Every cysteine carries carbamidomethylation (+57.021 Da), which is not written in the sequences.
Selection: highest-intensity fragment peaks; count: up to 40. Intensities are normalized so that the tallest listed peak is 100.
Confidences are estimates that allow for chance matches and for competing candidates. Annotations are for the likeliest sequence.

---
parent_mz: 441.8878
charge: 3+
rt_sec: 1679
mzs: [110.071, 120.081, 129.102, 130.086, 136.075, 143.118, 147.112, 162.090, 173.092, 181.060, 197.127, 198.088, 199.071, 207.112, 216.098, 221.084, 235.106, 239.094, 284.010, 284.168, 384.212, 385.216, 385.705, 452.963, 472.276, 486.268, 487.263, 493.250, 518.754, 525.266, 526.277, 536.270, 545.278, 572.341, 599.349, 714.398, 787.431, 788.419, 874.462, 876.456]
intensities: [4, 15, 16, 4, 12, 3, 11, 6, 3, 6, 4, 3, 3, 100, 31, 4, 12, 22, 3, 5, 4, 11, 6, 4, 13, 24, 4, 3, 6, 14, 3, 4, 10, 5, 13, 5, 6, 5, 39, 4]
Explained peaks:
147.112 → y1 +K
284.168 → y2 +H
385.216 → y3 +T
486.268 → y4 +T
599.349 → y5 +L
787.431 → y7 +ST
874.462 → y8 +S
545.278 → y10(2+) +SQ
235.106 → b2 +SF
129.102 → y1-18
130.086 → y1-17
385.705 → y7-17(2+)
493.250 → y9-17(2+)
536.270 → y10-18(2+)
207.112 → a2
198.088 → int(SQ-18)
216.098 → int(SQ)
110.071 → immonium H
120.081 → immonium F
Ranked matches:
1. SFSQSSTLTTHK (99%)
Modified residues: none; Theoretical neutral mass: 1322.6466 Da; Mass error: -3.8 ppm; Bond coverage: 8 of 11; Species: Homo sapiens; Residues the ladder does not order: S1-F2, S3-Q4, S6-T7

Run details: The biological material was derived from Homo sapiens. Protease: trypsin. Ion dissociation was performed by HCD.